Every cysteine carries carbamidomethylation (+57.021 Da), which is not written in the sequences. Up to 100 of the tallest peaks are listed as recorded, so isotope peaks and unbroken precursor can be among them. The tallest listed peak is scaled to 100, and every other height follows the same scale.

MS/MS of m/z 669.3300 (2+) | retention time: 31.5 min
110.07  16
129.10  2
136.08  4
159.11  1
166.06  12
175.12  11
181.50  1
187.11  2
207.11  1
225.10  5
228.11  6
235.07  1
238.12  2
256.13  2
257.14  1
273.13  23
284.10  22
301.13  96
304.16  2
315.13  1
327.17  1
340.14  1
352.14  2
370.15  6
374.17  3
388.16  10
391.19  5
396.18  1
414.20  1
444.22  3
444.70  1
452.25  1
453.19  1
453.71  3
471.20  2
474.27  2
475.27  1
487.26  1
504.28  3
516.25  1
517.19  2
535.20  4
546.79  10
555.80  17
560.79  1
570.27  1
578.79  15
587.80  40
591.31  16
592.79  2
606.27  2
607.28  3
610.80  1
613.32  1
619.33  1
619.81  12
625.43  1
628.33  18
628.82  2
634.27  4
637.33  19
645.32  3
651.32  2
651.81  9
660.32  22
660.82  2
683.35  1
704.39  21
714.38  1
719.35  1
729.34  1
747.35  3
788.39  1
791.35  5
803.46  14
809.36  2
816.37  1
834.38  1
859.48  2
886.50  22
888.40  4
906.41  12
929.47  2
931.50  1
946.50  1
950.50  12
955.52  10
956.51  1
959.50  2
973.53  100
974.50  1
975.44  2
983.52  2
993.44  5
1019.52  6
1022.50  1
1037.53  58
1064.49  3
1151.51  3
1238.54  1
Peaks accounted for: y1 +R at 175.12; y2 +E at 304.16; y3 +S at 391.19; y4 +I at 504.28; y5 +S at 591.31; y6 +L at 704.39; y7 +V at 803.46; y8 +M(ox) at 950.50; y9 +S at 1037.53; y10 2+ +H at 587.80; b2 +YH at 301.13; b3 +S at 388.16; b4 +M(ox) at 535.20; b5 +V at 634.27; b6 +L at 747.35; b7 +S at 834.38; y3-NH3 at 374.17; y8-CH4SO at 886.50; y9-CH4SO at 973.53; y9-H2O at 1019.52; y10-CH4SO 2+ at 555.80; y10-H2O 2+ at 578.79; b3-H2O at 370.15; b4-CH4SO at 471.20; b4-H2O at 517.19; b5-CH4SO at 570.27; b6-CH4SO at 683.35; b6-H2O at 729.34; b7-H2O at 816.37; a2 at 273.13; a5 at 606.27; a6 at 719.35; prec-CH4SO 2+ at 637.33; prec-H2O 2+ at 660.32; prec-NH3 2+ at 660.82; int(HS) at 225.10; int(SM(ox)) at 235.07; imm H at 110.07; imm Y at 136.08
Call: YHSM(ox)VLSISER (confident)
Monoisotopic mass: 1336.6445 Da
Explained intensity: 74%
From protein: Protein FLUORESCENT IN BLUE LIGHT, chloroplastic (KIW84_045689, A0A9D5AX20)
Protein positions: 249-259
Neutral mass: 1336.645 Da
Residues the ladder does not order: none

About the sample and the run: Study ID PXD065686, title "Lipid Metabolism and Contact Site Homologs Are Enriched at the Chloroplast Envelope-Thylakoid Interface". Origin (species): Lathyrus oleraceus. Conditions of this sample: material: chloroplast membrane fraction; extract: sucrose gradient membrane fraction, in-gel tryptic digest. The peptides come from proteins digested with trypsin. Mass spectrometer used: Orbitrap Eclipse.